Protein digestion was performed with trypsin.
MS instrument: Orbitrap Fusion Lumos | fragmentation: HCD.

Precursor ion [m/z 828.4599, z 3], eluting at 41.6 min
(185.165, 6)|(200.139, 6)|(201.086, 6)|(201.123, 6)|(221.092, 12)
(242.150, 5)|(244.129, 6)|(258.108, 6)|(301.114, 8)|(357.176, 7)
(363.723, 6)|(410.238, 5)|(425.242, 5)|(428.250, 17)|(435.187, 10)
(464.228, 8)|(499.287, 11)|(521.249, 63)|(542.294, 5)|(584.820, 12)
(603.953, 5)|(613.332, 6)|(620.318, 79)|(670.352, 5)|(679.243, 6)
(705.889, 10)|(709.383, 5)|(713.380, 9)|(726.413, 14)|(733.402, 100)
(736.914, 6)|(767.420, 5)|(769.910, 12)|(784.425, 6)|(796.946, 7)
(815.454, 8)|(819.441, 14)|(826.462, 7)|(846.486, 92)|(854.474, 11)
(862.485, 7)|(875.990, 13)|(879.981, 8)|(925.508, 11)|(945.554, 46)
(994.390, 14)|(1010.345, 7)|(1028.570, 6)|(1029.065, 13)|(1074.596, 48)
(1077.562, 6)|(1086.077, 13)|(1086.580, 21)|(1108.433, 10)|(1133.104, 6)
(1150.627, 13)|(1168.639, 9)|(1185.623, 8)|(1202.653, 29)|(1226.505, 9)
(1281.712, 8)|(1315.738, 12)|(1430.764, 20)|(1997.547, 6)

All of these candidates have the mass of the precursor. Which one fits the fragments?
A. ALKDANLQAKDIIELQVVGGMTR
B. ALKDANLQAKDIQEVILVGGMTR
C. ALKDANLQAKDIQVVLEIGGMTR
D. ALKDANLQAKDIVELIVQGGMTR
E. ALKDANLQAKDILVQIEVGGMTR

B, ALKDANLQAKDIQEVILVGGMTR.

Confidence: 99%
Interpreted peaks: y4 at 464.228, y5 at 521.249, y6 at 620.318, y7 at 733.402, y8 at 846.486, y9 at 945.554, y10 at 1074.596, y11 at 1202.653, y12 at 1315.738, y13 at 1430.764, y15^2 at 815.454, y19^2 at 1028.570, y20^2 at 1086.077, b4 at 428.250, b5 at 499.287, b6 at 613.332, b7 at 726.413, b8 at 854.474, b9 at 925.508, b11 at 1168.639, b11^2 at 584.820, b12 at 1281.712, b14^2 at 769.910, b15^2 at 819.441, b16^2 at 875.990, y11-NH3 at 1185.623, y20-NH3^2 at 1077.562, b4-H2O at 410.238, b7-NH3 at 709.383, b11-H2O at 1150.627, internal-AK at 200.139, internal-LQ at 242.150, internal-KD at 244.129, internal-QE at 258.108, internal-DAN at 301.114, internal-DIQ at 357.176, y19^2 iso1 at 1029.065, y20^2 iso1 at 1086.580